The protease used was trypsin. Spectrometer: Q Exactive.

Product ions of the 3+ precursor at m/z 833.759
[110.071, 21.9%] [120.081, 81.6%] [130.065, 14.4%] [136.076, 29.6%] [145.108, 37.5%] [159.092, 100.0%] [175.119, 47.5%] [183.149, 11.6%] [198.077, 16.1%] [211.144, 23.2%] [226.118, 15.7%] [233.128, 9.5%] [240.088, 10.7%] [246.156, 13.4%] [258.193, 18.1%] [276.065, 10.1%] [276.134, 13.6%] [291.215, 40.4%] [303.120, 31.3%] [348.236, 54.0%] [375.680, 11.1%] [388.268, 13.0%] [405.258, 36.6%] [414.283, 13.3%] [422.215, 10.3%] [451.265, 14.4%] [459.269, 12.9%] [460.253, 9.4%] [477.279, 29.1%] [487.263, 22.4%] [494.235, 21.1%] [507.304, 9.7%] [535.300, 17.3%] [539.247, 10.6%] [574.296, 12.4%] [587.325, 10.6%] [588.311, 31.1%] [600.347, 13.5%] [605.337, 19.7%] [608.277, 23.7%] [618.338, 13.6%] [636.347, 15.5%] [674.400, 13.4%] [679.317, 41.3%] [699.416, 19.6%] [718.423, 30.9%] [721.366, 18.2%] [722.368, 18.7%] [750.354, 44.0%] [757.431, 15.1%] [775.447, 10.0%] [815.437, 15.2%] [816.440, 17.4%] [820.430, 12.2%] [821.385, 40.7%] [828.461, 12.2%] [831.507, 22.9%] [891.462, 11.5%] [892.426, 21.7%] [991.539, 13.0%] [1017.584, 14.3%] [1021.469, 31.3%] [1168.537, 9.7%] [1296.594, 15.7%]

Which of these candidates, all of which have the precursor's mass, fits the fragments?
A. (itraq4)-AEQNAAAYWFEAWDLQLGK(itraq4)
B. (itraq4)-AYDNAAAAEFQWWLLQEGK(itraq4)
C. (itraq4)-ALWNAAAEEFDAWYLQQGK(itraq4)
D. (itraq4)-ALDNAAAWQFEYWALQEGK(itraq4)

Choice B, (itraq4)-AYDNAAAAEFQWWLLQEGK(itraq4). Matched b and y ions: 3 for A, 16 for B, 2 for C and 5 for D.

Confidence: very high, 99%
Fragment assignments: [(291.215, "y1"), (348.236, "y2"), (477.279, "y3"), (605.337, "y4"), (718.423, "y5"), (831.507, "y6"), (1017.584, "y7"), (494.235, "b3"), (608.277, "b4"), (679.317, "b5"), (750.354, "b6"), (821.385, "b7"), (892.426, "b8"), (1021.469, "b9"), (1168.537, "b10"), (1296.594, "b11"), (459.269, "y3-H2O"), (460.253, "y3-NH3"), (587.325, "y4-H2O"), (588.311, "y4-NH3"), (276.134, "internal FQ"), (120.081, "immonium F"), (136.076, "immonium Y"), (159.092, "immonium W"), (145.108, "tag ion")]